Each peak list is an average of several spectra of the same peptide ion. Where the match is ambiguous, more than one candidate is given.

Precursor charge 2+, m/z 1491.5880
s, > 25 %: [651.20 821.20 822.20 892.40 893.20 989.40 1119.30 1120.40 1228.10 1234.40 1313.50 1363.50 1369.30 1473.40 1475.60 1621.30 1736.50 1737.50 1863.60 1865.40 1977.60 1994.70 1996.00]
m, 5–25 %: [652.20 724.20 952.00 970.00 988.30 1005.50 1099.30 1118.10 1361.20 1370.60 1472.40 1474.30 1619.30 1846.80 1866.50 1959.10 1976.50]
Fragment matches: 651.20 -> y5; 821.20 -> y7; 892.40 -> y8; 1005.50 -> y9; 1119.30 -> y10; 1234.40 -> y11; 1363.50 -> y12; 1621.30 -> y14; 1736.50 -> y15; 1865.40 -> y16; 1994.70 -> y17; 1313.50 -> y23(2+); 1369.30 -> y24(2+); 988.30 -> b9; 1361.20 -> b12; 1619.30 -> b14; 1863.60 -> b16; 1977.60 -> b17; 1976.50 -> y17-18; 970.00 -> b9-18; 1099.30 -> b10-18; 1228.10 -> b11-18; 1472.40 -> b13-18; 652.20 -> y5 isotope; 822.20 -> y7 isotope; 1120.40 -> y10 isotope; 1737.50 -> y15 isotope; 1866.50 -> y16 isotope
Candidate sequences:
1. EDLGDDDEVEEDEEEDNLAGIMDEEK (confidence 99%)
Modifications: none
Elemental formula: C118H180N28O60S
Matched intensity: 76%

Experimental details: Sample: Rattus norvegicus. Fragmentation was carried out by CID. Low-resolution MS/MS; allow 0.5 m/z on fragment masses.